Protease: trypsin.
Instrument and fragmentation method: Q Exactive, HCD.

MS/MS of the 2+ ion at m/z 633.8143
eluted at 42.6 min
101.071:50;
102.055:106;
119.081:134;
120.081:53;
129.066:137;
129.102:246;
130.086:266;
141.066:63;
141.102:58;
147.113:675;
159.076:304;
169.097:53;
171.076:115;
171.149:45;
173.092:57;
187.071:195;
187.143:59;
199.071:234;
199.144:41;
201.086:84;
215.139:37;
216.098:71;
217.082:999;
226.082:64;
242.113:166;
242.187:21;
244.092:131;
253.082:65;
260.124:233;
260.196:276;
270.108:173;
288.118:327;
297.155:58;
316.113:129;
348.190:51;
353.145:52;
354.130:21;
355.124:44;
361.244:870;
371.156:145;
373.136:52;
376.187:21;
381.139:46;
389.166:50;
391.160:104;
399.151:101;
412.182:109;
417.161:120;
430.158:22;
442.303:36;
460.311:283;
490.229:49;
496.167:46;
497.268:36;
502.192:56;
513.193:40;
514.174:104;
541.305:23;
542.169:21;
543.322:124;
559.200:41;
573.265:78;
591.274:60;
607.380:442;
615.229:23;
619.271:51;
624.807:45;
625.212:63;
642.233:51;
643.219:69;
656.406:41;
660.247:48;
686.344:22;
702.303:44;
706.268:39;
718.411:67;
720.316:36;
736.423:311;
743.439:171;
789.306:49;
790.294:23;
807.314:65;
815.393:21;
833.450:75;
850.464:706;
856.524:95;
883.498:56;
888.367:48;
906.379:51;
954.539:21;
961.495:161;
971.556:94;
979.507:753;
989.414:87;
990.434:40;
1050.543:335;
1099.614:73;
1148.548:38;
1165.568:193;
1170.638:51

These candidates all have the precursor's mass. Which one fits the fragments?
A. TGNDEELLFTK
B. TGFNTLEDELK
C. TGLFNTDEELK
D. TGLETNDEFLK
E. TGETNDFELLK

Best fit: E
Per candidate, the matched b and y ions number 3 for A, 5 for B, 4 for C, 4 for D and 7 for E.

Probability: 0.99
Peaks accounted for: 147.113 y1+, 260.196 y2+, 979.507 y8+, 1165.568 y10+, 159.076 b2+, 288.118 b3+, 389.166 b4+, 129.102 y1-H2O+, 130.086 y1-NH3+, 242.187 y2-H2O+, 961.495 y8-H2O+, 1148.548 y10-NH3+, 141.066 b2-H2O+, 270.108 b3-H2O+, 371.156 b4-H2O+, 989.414 b9-H2O+, 260.124 a3+, 624.807 p-H2O++, 102.055 immonium E, 120.081 immonium F